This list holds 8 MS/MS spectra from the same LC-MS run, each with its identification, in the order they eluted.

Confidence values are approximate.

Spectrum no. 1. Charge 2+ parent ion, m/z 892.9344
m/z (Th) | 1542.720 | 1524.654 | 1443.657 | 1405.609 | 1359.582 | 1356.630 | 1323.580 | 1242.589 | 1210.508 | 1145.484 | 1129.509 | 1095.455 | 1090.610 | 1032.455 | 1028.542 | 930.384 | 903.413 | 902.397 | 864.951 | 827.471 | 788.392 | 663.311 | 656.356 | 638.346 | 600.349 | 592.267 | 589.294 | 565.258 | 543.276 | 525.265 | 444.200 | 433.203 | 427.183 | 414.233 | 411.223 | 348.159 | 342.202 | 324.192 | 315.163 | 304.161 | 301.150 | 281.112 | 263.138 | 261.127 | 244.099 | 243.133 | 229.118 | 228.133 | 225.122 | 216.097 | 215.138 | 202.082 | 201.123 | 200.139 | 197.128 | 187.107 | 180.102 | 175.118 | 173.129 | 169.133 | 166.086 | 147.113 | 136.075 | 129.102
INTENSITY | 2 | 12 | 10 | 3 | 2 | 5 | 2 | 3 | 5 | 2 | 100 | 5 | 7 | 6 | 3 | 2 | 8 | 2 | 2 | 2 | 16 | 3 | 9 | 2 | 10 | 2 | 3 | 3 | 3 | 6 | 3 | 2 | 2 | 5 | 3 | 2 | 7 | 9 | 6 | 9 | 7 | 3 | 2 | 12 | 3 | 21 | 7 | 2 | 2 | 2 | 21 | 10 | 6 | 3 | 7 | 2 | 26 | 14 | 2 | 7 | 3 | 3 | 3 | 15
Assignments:
* 175.118 = y1 +R
* 304.161 = y2 +E
* 433.203 = y3 +E
* 589.294 = y5 +GV
* 788.392 = y7 +AQ
* 903.413 = y8 +D
* 1032.455 = y9 +E
* 1129.509 = y10 +P
* 565.258 = y10²⁺
* 1242.589 = y11 +I
* 1356.630 = y12 +N
* 1443.657 = y13 +S
* 243.133 = b2 +EI
* 342.202 = b3 +V
* 543.276 = b5 +SN
* 656.356 = b6 +I
* 225.122 = b2-H2O
* 324.192 = b3-H2O
* 411.223 = b4-H2O
* 525.265 = b5-H2O
* 638.346 = b6-H2O
* 215.138 = a2
* 187.107 = internal VS
* 200.139 = internal NI-CO
* 201.123 = internal VE-CO
* 202.082 = internal SN
* 228.133 = internal NI
* 229.118 = internal VE
* 301.150 = internal VSN
* 315.163 = internal SNI
* 414.233 = internal IVSN
Suggested sequence: EIVSNIPEDAQGVEER
Estimated confidence: secure

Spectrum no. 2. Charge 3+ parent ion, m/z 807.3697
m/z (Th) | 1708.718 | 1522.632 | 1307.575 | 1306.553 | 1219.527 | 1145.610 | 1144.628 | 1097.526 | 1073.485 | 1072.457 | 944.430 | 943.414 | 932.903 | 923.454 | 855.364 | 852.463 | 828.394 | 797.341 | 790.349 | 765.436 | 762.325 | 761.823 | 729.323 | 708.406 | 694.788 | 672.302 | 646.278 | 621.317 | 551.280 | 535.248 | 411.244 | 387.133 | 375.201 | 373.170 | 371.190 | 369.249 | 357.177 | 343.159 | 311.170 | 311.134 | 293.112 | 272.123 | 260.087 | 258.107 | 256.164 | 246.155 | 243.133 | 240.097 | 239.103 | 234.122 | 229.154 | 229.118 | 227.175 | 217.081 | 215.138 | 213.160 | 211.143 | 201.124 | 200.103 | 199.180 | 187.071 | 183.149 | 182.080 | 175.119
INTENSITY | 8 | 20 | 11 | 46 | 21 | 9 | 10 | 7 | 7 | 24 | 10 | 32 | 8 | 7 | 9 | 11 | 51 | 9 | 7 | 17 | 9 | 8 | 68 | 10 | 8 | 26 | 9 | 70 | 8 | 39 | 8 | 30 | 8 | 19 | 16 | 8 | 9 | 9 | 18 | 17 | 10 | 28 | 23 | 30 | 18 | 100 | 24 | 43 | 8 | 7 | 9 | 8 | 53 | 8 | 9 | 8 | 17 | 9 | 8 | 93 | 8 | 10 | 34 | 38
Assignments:
* 175.119 = y1 +R
* 246.155 = y2 +A
* 535.248 = y5 +SSD
* 672.302 = y6 +H
* 729.323 = y7 +G
* 828.394 = y8 +V
* 943.414 = y9 +D
* 1072.457 = y10 +E
* 1219.527 = y11 +F
* 1306.553 = y12 +S
* 1522.632 = y14 +SE
* 761.823 = y14²⁺
* 797.341 = y15²⁺ +A
* 1708.718 = y16 +D
* 932.903 = y18²⁺ +GV
* 227.175 = b2 +LL
* 199.180 = a2
* 187.071 = internal DA
* 200.103 = internal QA
* 215.138 = internal LE-CO
* 217.081 = internal SE
* 240.097 = internal EQ-H2O
* 243.133 = internal LE
* 258.107 = internal EQ
* 272.123 = internal GVD
* 343.159 = internal AGVD
* 371.190 = internal LEQ
* 373.170 = internal VDAS
* 762.325 = y14²⁺ iso1
Suggested sequence: LLEQAGVDASESFEDVGHSSDAR selected as M+1
Estimated confidence: probable

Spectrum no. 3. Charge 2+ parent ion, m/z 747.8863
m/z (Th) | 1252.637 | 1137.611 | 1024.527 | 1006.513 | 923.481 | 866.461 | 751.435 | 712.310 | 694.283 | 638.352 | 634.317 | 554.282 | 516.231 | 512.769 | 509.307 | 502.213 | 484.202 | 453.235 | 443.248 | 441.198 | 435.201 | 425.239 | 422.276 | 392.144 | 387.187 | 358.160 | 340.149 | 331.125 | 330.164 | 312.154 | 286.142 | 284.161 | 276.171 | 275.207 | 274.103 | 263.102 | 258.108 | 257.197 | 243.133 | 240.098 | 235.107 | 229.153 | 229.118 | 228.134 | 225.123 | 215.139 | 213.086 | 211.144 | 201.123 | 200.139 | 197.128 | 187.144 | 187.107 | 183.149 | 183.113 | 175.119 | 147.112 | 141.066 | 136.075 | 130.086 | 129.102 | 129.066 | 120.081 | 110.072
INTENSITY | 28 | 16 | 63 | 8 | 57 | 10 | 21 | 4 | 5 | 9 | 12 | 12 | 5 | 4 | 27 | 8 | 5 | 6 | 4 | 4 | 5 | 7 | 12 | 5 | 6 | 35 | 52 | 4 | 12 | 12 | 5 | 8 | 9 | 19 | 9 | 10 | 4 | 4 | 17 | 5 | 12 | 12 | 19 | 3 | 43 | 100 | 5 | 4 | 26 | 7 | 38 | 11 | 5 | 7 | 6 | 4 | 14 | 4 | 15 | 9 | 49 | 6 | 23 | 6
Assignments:
* 147.112 = y1 +K
* 275.207 = y2 +K
* 422.276 = y3 +F
* 509.307 = y4 +S
* 638.352 = y5 +E
* 751.435 = y6 +L
* 866.461 = y7 +D
* 923.481 = y8 +G
* 1024.527 = y9 +T
* 512.769 = y9²⁺
* 1137.611 = y10 +L
* 1252.637 = y11 +D
* 243.133 = b2 +EL
* 358.160 = b3 +D
* 129.102 = y1-H2O
* 130.086 = y1-NH3
* 257.197 = y2-H2O
* 1006.513 = y9-H2O
* 225.123 = b2-H2O
* 340.149 = b3-H2O
* 453.235 = b4-H2O
* 554.282 = b5-H2O
* 215.139 = a2
* 330.164 = a3
* 201.123 = internal LD-CO
* 229.118 = internal LD
* 235.107 = internal SF
* 274.103 = internal TGD
* 276.171 = internal FK
* 286.142 = internal GDL
* 387.187 = internal DLTG
* 443.248 = internal LDLT
* 120.081 = immonium F
Suggested sequence: ELDLTGDLESFKK
Estimated confidence: secure

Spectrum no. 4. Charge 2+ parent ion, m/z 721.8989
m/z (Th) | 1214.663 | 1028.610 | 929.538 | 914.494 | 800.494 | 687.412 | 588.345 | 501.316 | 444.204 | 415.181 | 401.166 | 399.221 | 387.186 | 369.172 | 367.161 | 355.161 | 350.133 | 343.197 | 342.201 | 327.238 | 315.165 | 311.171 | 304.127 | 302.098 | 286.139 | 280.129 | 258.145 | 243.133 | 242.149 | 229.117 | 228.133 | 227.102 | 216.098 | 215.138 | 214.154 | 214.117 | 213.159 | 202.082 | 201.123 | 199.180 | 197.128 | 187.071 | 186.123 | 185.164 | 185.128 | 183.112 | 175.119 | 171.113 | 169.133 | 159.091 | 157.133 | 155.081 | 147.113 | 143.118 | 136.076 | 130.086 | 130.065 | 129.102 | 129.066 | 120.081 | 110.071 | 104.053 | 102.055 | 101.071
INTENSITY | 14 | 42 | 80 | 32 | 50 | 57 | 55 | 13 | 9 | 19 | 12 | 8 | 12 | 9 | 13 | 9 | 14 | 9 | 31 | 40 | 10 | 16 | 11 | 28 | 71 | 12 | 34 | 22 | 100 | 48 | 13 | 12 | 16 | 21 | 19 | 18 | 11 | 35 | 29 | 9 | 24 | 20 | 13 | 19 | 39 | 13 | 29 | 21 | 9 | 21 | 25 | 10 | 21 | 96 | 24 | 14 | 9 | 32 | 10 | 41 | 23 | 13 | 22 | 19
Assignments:
* 175.119 = y1 +R
* 501.316 = y5
* 588.345 = y6 +S
* 687.412 = y7 +V
* 800.494 = y8 +L
* 929.538 = y9 +E
* 1028.610 = y10 +V
* 1214.663 = y12 +GE
* 229.117 = b2 +LD
* 286.139 = b3 +G
* 415.181 = b4 +E
* 201.123 = a2
* 258.145 = a3
* 387.186 = a4
* 302.098 = internal DGE
* 342.201 = internal VEL
* 343.197 = internal VSGV
* 401.166 = internal DGEV
* 102.055 = immonium E
Suggested sequence: LDGEVELVSGVVAR
Estimated confidence: probable

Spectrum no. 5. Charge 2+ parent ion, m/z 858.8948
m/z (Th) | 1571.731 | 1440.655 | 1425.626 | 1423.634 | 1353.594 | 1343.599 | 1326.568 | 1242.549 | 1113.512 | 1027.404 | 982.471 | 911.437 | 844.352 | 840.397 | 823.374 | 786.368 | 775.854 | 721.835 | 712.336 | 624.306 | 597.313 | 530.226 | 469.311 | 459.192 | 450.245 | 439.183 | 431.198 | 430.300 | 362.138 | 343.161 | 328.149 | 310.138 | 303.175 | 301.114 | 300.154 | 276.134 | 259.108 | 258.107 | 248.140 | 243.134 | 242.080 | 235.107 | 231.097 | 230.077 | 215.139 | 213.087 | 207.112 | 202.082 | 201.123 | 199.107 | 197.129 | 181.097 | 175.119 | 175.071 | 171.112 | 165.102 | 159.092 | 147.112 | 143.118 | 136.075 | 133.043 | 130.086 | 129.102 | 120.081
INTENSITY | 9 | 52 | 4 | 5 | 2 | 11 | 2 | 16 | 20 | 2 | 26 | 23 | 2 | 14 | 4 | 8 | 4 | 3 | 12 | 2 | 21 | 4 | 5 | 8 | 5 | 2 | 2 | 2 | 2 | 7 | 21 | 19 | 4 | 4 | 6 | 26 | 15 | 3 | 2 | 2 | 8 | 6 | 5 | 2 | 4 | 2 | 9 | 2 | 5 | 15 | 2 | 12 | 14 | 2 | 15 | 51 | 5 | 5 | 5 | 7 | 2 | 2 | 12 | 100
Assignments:
* 175.119 = y1 +R
* 303.175 = y2 +Q
* 450.245 = y3 +F
* 597.313 = y4 +F
* 712.336 = y5 +D
* 840.397 = y6 +Q
* 911.437 = y7 +A
* 982.471 = y8 +A
* 1113.512 = y9 +M
* 1242.549 = y10 +E
* 1343.599 = y11 +T
* 1440.655 = y12 +P
* 276.134 = b2 +FQ
* 823.374 = y6-NH3
* 1326.568 = y11-NH3
* 1423.634 = y12-NH3
* 775.854 = y13-H2O²⁺
* 259.108 = b2-NH3
* 248.140 = a2
* 171.112 = internal PT-CO
* 181.097 = internal PT-H2O
* 199.107 = internal PT
* 213.087 = internal TE-H2O
* 231.097 = internal TE
* 310.138 = internal PTE-H2O
* 328.149 = internal PTE
* 362.138 = internal TEM
* 459.192 = internal PTEM
* 530.226 = internal PTEMA
* 120.081 = immonium F
Suggested sequence: FQPTEMAAQDFFQR selected as M+1
Estimated confidence: probable

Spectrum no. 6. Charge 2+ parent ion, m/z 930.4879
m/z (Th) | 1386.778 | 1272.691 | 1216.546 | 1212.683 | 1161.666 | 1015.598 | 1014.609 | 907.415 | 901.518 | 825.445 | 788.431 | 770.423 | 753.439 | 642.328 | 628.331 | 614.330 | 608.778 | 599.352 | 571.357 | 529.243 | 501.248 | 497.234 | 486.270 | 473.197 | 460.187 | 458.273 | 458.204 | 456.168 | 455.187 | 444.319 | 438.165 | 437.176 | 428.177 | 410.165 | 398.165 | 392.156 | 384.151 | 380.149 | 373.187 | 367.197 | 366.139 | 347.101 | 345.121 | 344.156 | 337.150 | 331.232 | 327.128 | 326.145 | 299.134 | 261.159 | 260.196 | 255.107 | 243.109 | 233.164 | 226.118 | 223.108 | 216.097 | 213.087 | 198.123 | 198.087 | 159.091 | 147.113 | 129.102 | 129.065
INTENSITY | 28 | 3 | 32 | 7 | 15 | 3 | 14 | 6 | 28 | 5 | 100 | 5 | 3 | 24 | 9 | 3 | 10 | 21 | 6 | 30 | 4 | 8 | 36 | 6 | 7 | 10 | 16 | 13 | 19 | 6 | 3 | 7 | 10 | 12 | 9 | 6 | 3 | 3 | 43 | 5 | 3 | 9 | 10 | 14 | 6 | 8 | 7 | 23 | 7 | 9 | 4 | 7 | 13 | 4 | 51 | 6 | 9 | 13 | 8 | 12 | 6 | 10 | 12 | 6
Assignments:
* 147.113 = y1 +K
* 260.196 = y2 +I
* 331.232 = y3 +A
* 444.319 = y4 +I
* 788.431 = y7 +PSC[Carbamidomethyl]
* 901.518 = y8 +I
* 1014.609 = y9 +I
* 1161.666 = y10 +F
* 1386.778 = y12 +PQ
* 129.065 = b2 +AG
* 243.109 = b3 +N
* 344.156 = b4 +T
* 473.197 = b5 +E
* 129.102 = y1-H2O
* 770.423 = y7-H2O
* 1272.691 = y11-NH3
* 326.145 = b4-H2O
* 327.128 = b4-NH3
* 455.187 = b5-H2O
* 456.168 = b5-NH3
* 345.121 = internal PSC[Carbamidomethyl]
* 373.187 = internal PQF
* 458.204 = internal IPSC[Carbamidomethyl]
* 486.270 = internal PQFI
* 529.243 = internal PSC[Carbamidomethyl]IA
* 599.352 = internal PQFII
* 642.328 = internal PSC[Carbamidomethyl]IAI
Suggested sequence: AGNTEPQFIIPSC[Carbamidomethyl]IAIK selected as M+1
Estimated confidence: probable

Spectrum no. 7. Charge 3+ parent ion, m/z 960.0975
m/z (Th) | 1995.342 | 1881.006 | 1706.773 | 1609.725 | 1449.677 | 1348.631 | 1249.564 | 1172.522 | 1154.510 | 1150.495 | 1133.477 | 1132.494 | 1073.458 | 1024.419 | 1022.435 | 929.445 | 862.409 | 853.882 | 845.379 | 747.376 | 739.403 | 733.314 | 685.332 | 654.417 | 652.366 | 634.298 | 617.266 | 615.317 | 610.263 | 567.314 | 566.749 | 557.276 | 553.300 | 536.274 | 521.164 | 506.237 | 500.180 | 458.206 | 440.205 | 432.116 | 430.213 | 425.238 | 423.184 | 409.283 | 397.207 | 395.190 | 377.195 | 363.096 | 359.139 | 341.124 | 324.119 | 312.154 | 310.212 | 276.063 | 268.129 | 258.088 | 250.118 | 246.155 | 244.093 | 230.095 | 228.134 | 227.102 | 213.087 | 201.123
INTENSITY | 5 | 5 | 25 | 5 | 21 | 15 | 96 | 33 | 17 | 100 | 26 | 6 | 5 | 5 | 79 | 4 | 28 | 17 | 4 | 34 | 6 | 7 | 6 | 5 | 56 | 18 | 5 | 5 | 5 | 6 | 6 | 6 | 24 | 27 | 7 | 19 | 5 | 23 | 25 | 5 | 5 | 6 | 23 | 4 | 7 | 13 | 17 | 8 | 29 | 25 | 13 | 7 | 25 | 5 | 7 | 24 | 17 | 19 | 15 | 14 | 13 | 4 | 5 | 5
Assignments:
* 246.155 = y2 +AR
* 377.195 = y3 +M
* 506.237 = y4 +E
* 634.298 = y5 +Q
* 747.376 = y6 +L
* 862.409 = y7 +D
* 1022.435 = y8 +C[Carbamidomethyl]
* 1150.495 = y9 +Q
* 1249.564 = y10 +V
* 1348.631 = y11 +V
* 1449.677 = y12 +T
* 1609.725 = y13 +C[Carbamidomethyl]
* 1706.773 = y14 +P
* 853.882 = y14²⁺
* 244.093 = b2 +QD
* 553.300 = b5 +PVL
* 652.366 = b6 +V
* 739.403 = b7 +S
* 1172.522 = b11
* 617.266 = y5-NH3
* 845.379 = y7-NH3
* 1132.494 = y9-H2O
* 1133.477 = y9-NH3
* 566.749 = y9-H2O²⁺
* 324.119 = b3-NH3
* 423.184 = b4-NH3
* 536.274 = b5-NH3
* 1154.510 = b11-H2O
* 201.123 = internal TV
* 213.087 = internal DP
* 228.134 = internal VQ
* 230.095 = internal PC[Carbamidomethyl]-CO
* 258.088 = internal PC[Carbamidomethyl]
* 276.063 = internal C[Carbamidomethyl]D
* 310.212 = internal PVL
* 312.154 = internal DPV
* 341.124 = internal PC[Carbamidomethyl]T-H2O
* 359.139 = internal PC[Carbamidomethyl]T
* 363.096 = internal SC[Carbamidomethyl]D
* 409.283 = internal PVLV
* 425.238 = internal DPVL
* 458.206 = internal PC[Carbamidomethyl]TV
* 557.276 = internal PC[Carbamidomethyl]TVV
* 685.332 = internal PC[Carbamidomethyl]TVVQ
Suggested sequence: QDPVLVSC[Carbamidomethyl]DSAPC[Carbamidomethyl]TVVQC[Carbamidomethyl]DLQEMAR
Estimated confidence: secure

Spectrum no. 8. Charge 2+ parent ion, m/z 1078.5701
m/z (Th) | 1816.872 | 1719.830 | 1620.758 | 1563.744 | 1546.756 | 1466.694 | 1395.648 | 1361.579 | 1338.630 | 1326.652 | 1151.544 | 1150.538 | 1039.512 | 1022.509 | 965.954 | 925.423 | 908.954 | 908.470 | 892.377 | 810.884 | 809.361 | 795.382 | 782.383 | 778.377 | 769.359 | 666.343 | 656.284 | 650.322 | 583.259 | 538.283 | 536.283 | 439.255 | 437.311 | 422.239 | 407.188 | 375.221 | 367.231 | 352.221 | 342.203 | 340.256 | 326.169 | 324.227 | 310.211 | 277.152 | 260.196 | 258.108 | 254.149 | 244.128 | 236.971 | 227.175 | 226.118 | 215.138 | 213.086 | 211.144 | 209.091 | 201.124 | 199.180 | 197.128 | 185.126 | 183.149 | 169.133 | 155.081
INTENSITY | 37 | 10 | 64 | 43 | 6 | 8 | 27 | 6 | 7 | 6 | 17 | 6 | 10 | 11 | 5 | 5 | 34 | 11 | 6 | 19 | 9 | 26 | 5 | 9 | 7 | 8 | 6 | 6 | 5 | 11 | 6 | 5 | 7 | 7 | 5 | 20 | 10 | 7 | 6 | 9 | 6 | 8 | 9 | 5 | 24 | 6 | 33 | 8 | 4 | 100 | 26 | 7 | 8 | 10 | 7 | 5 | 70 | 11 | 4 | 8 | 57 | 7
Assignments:
* 260.196 = y2 +KL
* 375.221 = y3 +D
* 538.283 = y4 +Y
* 666.343 = y5 +Q
* 795.382 = y6 +E
* 908.470 = y7 +L
* 1039.512 = y8 +M
* 1338.630 = y11 +GNQ
* 1395.648 = y12 +G
* 1466.694 = y13 +A
* 1563.744 = y14 +P
* 782.383 = y14²⁺
* 1620.758 = y15 +G
* 810.884 = y15²⁺
* 1719.830 = y16 +V
* 1816.872 = y17 +P
* 908.954 = y17²⁺
* 227.175 = b2 +LI
* 340.256 = b3 +L
* 437.311 = b4 +P
* 1150.538 = y9-NH3
* 199.180 = a2
* 155.081 = internal GP
* 169.133 = internal PV-CO
* 183.149 = internal LP-CO
* 197.128 = internal PV
* 211.144 = internal LP
* 226.118 = internal GPA
* 244.128 = internal DK
* 254.149 = internal PVG
* 258.108 = internal EQ
* 310.211 = internal LPV
* 324.227 = internal ILP
* 367.231 = internal LPVG
* 407.188 = internal YDK
* 422.239 = internal PVGPA
Suggested sequence: LILPVGPAGGNQMLEQYDKL
Estimated confidence: secure

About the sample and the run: The specimen is from Homo sapiens. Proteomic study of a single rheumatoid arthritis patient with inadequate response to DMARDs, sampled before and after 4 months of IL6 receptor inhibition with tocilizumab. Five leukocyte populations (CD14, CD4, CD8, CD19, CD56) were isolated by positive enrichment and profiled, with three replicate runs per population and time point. Recorded for this sample: clinical group: rheumatoid arthritis; material: CD14+ monocytes; treatment: tocilizumab; time: 4 months; method: LC-MS/MS Q Exactive. The peptide ions were fragmented by HCD.